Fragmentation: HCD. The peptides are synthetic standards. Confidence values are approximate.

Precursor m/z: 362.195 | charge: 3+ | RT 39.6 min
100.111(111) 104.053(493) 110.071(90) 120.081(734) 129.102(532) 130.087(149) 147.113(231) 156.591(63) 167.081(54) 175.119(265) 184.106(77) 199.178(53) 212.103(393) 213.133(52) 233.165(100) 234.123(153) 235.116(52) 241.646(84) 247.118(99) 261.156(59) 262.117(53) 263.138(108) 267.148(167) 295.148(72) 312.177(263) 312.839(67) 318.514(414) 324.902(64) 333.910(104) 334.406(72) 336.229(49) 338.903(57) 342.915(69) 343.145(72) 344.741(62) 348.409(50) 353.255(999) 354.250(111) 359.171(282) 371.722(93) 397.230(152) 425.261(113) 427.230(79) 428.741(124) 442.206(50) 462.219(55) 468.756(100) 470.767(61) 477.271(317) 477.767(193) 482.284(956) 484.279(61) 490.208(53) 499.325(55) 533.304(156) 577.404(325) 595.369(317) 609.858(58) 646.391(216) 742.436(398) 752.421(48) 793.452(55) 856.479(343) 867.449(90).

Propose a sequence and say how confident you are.
  MPNFLGLHR (near certain)

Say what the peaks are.
175.119 -> y1 +R, 312.177 -> y2 +H, 156.591 -> y2²⁺, 425.261 -> y3 +L, 213.133 -> y3²⁺, 482.284 -> y4 +G, 241.646 -> y4²⁺, 595.369 -> y5 +L, 742.436 -> y6 +F, 371.722 -> y6²⁺, 856.479 -> y7 +N, 428.741 -> y7²⁺, 477.271 -> y8²⁺ +P, 318.514 -> y8³⁺, 343.145 -> b3 +MPN, 490.208 -> b4 +F, 295.148 -> y2-NH3, 468.756 -> y8-NH3²⁺, 462.219 -> a4, 184.106 -> PN-CO internal, 212.103 -> PN internal, 234.123 -> NF-CO internal, 262.117 -> NF internal, 359.171 -> PNF internal, 104.053 -> Imm-M, 110.071 -> Imm-H, 120.081 -> Imm-F